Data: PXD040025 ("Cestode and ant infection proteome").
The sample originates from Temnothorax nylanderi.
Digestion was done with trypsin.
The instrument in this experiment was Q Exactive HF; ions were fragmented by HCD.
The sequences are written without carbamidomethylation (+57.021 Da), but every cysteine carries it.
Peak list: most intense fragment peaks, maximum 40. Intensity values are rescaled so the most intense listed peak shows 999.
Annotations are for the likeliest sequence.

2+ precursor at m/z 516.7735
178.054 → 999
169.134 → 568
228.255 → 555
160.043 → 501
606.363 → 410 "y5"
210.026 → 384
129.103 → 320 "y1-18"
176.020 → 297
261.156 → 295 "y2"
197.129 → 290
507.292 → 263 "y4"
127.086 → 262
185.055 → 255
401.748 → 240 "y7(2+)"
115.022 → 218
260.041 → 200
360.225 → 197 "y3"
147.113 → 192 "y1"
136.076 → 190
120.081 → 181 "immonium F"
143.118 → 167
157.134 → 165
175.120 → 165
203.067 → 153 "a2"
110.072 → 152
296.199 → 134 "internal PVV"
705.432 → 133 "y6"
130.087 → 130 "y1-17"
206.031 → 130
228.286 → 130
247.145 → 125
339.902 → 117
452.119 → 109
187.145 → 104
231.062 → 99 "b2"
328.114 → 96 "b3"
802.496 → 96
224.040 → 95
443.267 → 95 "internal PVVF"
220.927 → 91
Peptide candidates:
* DDPVVFVNK: 0.99
PTMs: none; Elemental formula: C47H73N11O15; Calculated mass: 1031.5288 Da; Mass error: +3.6 ppm; Explained intensity: 32%; Backbone bonds with an ion: 7 of 8; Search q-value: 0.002; Order not shown by the fragments: none